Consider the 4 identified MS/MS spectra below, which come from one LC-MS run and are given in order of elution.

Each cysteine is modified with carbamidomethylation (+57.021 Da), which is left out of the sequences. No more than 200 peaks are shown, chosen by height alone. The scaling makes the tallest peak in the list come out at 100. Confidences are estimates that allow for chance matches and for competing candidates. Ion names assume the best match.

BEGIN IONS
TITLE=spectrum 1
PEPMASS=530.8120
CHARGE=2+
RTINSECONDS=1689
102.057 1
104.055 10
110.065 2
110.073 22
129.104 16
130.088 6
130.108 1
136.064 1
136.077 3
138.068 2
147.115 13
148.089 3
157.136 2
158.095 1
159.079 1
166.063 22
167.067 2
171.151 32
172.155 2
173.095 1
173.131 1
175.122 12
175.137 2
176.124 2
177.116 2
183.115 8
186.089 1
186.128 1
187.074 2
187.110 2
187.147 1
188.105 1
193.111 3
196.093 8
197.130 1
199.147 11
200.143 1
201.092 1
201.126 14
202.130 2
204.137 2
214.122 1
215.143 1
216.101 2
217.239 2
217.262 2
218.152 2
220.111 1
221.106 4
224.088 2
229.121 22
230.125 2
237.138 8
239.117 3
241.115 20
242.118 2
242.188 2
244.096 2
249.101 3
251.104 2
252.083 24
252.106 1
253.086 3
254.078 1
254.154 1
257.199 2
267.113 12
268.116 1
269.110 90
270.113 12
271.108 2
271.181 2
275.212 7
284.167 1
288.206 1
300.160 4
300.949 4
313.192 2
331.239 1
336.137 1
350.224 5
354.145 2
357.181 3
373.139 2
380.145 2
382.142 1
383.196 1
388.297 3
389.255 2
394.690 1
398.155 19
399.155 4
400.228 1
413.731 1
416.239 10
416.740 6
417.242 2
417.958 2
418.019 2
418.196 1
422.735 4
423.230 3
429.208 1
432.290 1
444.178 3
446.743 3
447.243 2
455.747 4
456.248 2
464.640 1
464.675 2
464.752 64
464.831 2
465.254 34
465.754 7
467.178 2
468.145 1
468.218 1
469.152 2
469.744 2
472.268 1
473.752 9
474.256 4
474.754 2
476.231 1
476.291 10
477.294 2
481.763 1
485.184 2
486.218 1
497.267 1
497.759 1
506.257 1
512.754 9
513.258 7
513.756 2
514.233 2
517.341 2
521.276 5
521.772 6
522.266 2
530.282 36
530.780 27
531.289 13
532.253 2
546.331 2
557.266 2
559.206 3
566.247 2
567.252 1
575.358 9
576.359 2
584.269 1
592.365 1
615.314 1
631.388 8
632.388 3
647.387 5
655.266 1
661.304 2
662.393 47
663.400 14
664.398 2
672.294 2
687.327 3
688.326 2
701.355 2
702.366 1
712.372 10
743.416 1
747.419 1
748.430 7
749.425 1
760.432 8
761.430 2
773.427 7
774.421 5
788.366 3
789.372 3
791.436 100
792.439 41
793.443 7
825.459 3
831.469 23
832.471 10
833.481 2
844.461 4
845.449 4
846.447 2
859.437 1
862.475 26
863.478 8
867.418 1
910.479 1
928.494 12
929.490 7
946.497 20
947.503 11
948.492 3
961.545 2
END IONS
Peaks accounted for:
ion	m/z
y1 +K	147.115
y2 +A	218.152
y3 +I	331.239
y4 +T	432.290
y5 +N	546.331
y6 +T	647.387
y7 +T	748.430
y8 +N	862.475
y9 +V	961.545
b2 +VV	199.147
b3 +N	313.192
y1-H2O	129.104
y1-NH3	130.088
y2-H2O	200.143
y2-NH3	201.126
y8-H2O	844.461
y8-NH3	845.449
y8-H2O^2	422.735
y8-NH3^2	423.230
y9-H2O^2	472.268
b7-H2O	712.372
b8-H2O	825.459
a2	171.151
y1-H2O+i	130.108
a2+i	172.155
y2-NH3+i	202.130
y8-NH3+i	846.447
y8+i	863.478
Interpretation: VVNTTNTIAK
Confidence: 99%
Apparently also in the isolation window: MHESVSTIR, 2+, precursor 530.27. Ions: y1 175.122, b2 269.110, y2 288.206, y3 389.255, b3 398.155, y4 476.291, y5 575.358, y6 662.393, y7 791.436, y8 928.494

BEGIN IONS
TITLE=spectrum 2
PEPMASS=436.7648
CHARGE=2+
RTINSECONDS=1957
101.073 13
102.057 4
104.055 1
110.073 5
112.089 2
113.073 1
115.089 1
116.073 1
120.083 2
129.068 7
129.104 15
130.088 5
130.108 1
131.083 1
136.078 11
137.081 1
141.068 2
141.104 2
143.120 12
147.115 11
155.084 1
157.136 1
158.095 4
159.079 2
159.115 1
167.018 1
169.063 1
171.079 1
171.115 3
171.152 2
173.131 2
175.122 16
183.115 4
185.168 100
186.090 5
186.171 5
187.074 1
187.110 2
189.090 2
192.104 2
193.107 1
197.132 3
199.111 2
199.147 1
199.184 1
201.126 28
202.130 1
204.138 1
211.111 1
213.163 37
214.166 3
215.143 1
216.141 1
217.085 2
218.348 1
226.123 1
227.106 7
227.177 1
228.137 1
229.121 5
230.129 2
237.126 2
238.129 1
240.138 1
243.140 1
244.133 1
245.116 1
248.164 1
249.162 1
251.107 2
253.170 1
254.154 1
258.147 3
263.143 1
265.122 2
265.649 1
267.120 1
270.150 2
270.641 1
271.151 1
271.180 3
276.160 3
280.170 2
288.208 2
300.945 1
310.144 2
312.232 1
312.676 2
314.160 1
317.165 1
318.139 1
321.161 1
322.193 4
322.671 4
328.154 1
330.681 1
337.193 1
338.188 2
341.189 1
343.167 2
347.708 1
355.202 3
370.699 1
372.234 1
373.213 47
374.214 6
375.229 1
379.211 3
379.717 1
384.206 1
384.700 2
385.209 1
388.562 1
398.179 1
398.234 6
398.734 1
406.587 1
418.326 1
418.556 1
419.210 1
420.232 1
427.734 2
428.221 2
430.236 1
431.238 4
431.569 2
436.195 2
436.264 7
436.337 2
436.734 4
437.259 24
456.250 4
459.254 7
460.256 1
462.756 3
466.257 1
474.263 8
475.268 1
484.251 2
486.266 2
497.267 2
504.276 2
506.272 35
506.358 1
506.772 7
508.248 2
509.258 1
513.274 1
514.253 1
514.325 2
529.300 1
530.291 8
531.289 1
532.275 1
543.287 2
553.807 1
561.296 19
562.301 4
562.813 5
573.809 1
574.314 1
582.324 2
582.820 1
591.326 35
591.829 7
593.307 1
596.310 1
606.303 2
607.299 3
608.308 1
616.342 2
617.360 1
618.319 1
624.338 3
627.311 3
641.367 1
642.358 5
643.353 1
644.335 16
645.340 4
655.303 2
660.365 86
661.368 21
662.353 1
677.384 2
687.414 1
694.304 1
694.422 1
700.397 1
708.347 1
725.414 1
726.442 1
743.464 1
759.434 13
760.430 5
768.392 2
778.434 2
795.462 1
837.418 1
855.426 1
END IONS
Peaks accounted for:
ion	m/z
y1 +K	147.115
y2 +E	276.160
y3 +P	373.213
y4 +T	474.263
y5 +S	561.296
y6 +V	660.365
y7 +V	759.434
b2 +LV	213.163
b3 +V	312.232
y1-H2O	129.104
y1-NH3	130.088
y2-H2O	258.147
y3-H2O	355.202
y4-H2O	456.250
y4-NH3^2	229.121
y5-H2O	543.287
y6-H2O	642.358
a2	185.168
internal-VS-CO	159.115
internal-ST-H2O	171.079
internal-TP-CO	171.115
internal-VV-CO	171.152
internal-VS	187.110
internal-ST	189.090
internal-TP	199.111
internal-VV	199.147
internal-PE	227.106
internal-TPE-H2O	310.144
internal-TPE	328.154
imm(E)	102.057
y1-H2O+i	130.108
a2+i	186.171
b2+i	214.166
y3+i	374.214
y4+i	475.268
y5+i	562.301
y6+i	661.368
Interpretation: LVVSTPEK
Confidence: 99%

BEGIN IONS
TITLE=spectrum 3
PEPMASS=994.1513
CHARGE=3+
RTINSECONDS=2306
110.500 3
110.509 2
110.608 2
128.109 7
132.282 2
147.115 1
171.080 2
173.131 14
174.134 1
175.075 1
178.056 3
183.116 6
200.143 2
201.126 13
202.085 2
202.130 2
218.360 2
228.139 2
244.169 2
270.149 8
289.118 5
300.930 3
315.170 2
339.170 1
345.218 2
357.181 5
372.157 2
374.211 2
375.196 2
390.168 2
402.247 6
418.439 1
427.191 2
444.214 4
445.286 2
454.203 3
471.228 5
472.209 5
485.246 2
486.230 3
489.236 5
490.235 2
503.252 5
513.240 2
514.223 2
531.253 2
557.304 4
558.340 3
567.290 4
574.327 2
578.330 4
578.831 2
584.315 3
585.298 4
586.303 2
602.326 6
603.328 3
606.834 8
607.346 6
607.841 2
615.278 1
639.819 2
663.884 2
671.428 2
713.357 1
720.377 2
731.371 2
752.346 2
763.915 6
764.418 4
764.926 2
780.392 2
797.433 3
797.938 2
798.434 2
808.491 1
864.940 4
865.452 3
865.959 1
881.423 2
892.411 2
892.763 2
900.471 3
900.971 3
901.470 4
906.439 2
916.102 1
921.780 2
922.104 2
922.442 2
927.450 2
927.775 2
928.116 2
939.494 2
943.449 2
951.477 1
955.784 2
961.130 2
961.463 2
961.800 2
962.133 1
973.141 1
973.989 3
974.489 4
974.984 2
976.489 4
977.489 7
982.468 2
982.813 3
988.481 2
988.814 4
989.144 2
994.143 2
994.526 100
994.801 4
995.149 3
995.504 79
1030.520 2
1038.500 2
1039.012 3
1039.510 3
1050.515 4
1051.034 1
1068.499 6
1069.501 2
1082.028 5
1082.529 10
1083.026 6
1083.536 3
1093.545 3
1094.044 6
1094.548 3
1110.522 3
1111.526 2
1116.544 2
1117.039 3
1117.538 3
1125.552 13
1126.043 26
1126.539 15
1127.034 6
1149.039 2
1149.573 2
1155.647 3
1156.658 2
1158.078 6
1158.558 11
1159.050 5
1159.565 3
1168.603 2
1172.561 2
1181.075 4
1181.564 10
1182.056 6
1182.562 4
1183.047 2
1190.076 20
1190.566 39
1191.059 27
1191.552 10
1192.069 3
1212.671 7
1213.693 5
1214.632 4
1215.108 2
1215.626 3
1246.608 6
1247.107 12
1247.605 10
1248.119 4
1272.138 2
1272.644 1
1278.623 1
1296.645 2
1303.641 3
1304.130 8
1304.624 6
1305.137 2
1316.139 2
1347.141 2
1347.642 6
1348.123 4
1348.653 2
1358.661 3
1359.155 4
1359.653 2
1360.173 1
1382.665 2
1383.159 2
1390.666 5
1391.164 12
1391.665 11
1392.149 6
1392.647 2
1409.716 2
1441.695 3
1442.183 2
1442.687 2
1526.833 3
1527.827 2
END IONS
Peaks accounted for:
ion	m/z
y1 +K	147.115
y4 +PAS	402.247
y5 +R	558.340
y6 +L	671.428
y7 +H	808.491
y10 +PYS	1155.647
y10^2	578.330
y11 +G	1212.671
y11^2	606.834
y14 +SNI	1526.833
y14^2	763.915
y16^2 +SD	864.940
y17^2 +A	900.471
y18^2 +M[Oxidation]	973.989
y19^2 +E	1038.500
y20^2 +S	1082.028
y21^2 +S	1125.552
y22^2 +E	1190.076
y23^2 +I	1246.608
y24^2 +N	1303.641
y25^2 +S	1347.141
y26^2 +S	1390.666
y26^3	927.450
y27^3 +T	961.130
b2 +VT	201.126
b4 +SS	375.196
b5 +N	489.236
b6 +I	602.326
b7 +E	731.371
y21-CH4SO^2	1093.545
y21-H2O^2	1116.544
y21-NH3^2	1117.039
y22-H2O^2	1181.075
y22-NH3^2	1181.564
y26-CH4SO^2	1358.661
b2-H2O	183.116
b3-H2O	270.149
b4-H2O	357.181
b5-H2O	471.228
b5-NH3	472.209
b6-H2O	584.315
b6-NH3	585.298
b7-H2O	713.357
a2	173.131
a6	574.327
p-NH3^3	988.481
p^3	994.143
internal-SSN	289.118
internal-SNI	315.170
internal-TSSN	390.168
internal-SNIE	444.214
a2+i	174.134
b2+i	202.130
b5+i	490.235
y10^2+i	578.831
b6-NH3+i	586.303
b6+i	603.328
y14^2+i	764.418
y14^2+2i	764.926
y17^2+i	900.971
y17^2+2i	901.470
y27^3+i	961.463
y27^3+2i	961.800
y27^3+3i	962.133
y18^2+i	974.489
y18^2+2i	974.984
p-NH3^3+i	988.814
p-NH3^3+2i	989.144
y20^2+i	1082.529
y20^2+2i	1083.026
y20^2+3i	1083.536
y21-CH4SO^2+i	1094.044
y21-CH4SO^2+2i	1094.548
y21-NH3^2+i	1117.538
y10+i	1156.658
y22-NH3^2+i	1182.056
y22-NH3^2+2i	1182.562
y23^2+i	1247.107
y23^2+2i	1247.605
y25^2+i	1347.642
y26-CH4SO^2+i	1359.155
y26-CH4SO^2+2i	1359.653
y26^2+i	1391.164
y26^2+2i	1391.665
y14+i	1527.827
Interpretation: VTSSNIESSEM[Oxidation]ASDSNIGPYSHLRPASK
Confidence: 99%

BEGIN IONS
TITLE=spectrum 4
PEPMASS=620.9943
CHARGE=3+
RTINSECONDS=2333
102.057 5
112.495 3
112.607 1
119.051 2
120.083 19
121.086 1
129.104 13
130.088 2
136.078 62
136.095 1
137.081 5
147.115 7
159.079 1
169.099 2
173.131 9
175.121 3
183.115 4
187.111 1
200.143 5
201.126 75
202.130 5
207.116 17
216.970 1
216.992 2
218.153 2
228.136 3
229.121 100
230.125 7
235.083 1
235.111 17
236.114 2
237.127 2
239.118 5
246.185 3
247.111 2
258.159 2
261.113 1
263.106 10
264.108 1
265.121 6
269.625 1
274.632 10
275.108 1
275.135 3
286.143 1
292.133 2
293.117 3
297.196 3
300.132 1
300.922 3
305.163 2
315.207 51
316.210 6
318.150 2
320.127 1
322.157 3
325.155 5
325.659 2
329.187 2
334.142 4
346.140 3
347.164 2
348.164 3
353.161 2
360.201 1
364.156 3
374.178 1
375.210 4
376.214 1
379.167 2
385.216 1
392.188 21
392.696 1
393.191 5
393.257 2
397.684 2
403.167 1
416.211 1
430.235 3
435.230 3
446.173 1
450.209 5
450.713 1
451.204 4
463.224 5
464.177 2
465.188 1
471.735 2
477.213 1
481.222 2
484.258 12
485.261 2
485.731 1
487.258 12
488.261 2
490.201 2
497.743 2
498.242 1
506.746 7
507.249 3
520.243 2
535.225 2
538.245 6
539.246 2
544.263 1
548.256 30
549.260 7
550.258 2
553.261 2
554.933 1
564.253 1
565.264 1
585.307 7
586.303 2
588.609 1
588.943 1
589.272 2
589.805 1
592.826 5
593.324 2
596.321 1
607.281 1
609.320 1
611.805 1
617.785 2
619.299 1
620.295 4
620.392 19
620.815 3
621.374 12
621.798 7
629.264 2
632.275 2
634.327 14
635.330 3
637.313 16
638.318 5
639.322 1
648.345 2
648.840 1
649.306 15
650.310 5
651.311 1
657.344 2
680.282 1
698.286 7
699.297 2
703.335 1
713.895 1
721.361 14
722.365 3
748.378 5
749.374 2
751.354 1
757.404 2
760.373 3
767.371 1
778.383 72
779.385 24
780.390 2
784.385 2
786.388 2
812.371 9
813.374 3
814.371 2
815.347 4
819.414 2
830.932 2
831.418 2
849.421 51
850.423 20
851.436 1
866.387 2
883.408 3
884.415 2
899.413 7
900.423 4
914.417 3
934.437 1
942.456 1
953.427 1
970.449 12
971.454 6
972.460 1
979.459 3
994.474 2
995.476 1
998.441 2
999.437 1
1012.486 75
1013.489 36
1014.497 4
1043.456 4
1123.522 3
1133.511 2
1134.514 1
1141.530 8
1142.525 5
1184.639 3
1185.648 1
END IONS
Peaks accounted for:
ion	m/z
y1 +R	175.121
y3 +GQ	360.201
y10	1184.639
y10^2	592.826
y11^2 +E	657.344
y12^2 +I	713.895
y13^2 +S	757.404
y14^2 +M[Oxidation]	830.932
b2 +TV	201.126
b3 +M[Oxidation]	348.164
y11-H2O^2	648.345
b2-H2O	183.115
a2	173.131
imm(E)	102.057
b2+i	202.130
y10^2+i	593.324
y10+i	1185.648
Interpretation: TVM[Oxidation]SIEPIEEEKVGQR
Confidence: 85%
Apparently also in the isolation window: VEYAGSFGDPAK, 2+, precursor 620.80. Ions: y1 147.115, y2 218.153, b2 229.121, y3 315.207, b3 392.188, y4 430.235, b4 463.224, y5 487.258, b5 520.243, b6 607.281, y6 634.327, y7 721.361, y8 778.383, y9 849.421, y10 1012.486, y11 1141.530

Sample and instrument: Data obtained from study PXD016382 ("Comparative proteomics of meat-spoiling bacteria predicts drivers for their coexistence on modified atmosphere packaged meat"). enzyme=trypsin. The instrument in this experiment was Q Exactive HF-X; ions were fragmented by HCD.